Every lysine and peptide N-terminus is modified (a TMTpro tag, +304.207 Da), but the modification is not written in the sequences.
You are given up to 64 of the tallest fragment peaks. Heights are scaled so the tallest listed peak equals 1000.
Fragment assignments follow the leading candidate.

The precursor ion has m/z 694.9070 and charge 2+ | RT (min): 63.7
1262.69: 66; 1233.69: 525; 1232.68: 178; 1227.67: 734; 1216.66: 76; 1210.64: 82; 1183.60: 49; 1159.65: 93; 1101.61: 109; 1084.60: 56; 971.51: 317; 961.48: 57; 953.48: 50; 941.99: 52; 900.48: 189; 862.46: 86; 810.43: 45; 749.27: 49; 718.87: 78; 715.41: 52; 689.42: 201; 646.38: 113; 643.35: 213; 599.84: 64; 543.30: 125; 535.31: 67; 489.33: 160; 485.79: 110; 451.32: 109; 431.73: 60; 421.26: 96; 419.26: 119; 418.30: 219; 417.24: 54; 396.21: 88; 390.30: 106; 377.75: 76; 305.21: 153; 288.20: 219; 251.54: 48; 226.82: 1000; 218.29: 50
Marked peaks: 288.20 y(2) +IR | 417.24 y(3) +E | 900.48 y(8) | 971.51 y(9) +A | 418.30 b(1) +I | 489.33 b(2) +A | 1101.61 b(8) | 390.30 a(1) | 305.21 cleaved tag
Match: IAPGSLEEIR [highly likely, 90%]
Modified residues: only the fixed ones
Elemental formula: C55[13C]7H106N14[15N]2O19
Monoisotopic mass: 1387.7996 Da
Bond coverage: 4 of 9
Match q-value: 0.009
Protein's organism: Bdellovibrio bacteriovorus
Observed mass: 1387.799 Da
Order not shown by the fragments: P3-E7, I9-R10

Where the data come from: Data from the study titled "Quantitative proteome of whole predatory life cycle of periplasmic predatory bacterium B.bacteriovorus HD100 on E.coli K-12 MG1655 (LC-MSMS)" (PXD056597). The material is from Bdellovibrio bacteriovorus HD100. Protease used: trypsin. Data were collected on Orbitrap Fusion Lumos.